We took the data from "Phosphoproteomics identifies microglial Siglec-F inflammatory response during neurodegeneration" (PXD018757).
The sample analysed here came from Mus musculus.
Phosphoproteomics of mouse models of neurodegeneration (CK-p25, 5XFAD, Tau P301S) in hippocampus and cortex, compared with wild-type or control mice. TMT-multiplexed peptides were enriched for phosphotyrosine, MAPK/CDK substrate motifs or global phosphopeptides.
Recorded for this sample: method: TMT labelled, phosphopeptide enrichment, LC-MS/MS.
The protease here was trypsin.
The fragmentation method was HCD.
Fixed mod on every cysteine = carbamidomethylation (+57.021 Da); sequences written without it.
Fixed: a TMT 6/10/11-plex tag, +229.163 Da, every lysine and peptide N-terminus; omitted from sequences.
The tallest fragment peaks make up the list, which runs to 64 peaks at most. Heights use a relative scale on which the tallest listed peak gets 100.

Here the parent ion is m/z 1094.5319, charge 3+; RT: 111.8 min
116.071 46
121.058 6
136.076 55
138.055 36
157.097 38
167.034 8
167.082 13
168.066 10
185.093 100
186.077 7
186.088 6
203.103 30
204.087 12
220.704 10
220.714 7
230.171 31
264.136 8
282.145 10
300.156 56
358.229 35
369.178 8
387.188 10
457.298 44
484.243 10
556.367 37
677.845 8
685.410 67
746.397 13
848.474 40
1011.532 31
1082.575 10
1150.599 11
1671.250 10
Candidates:
- QVVEYYASQGIS(ph)PGAPRPSTPAMTPSPSP	very low, 30%
- QVVEYYASQGISPGAPRPST(ph)PAMTPSPSP	very low, 25%
- QVVEYYASQGISPGAPRPSTPAMT(ph)PSPSP	very low, 15%
- QVVEYYASQGISPGAPRPS(ph)TPAMTPSPSP	very low, 10%
These differ only in where the modification sits.
Assignments under the best match:
| m/z | ion |
|---|---|
| 116.071 | y1 |
| 136.076 | imm. Y |
| 185.093 | y2-H2O |
| 186.088 | QG internal |
| 203.103 | y2 |
| 230.171 | cleaved tag |
| 282.145 | y3-H2O |
| 300.156 | y3 |
| 358.229 | b1 |
| 369.178 | y4-H2O |
| 387.188 | y4 |
| 457.298 | b2 |
| 484.243 | y5 |
| 556.367 | b3 |
| 685.410 | b4 |
| 848.474 | b5 |
| 1011.532 | b6 |
| 1082.575 | b7 |
| 1150.599 | b20-H3PO4^2+ |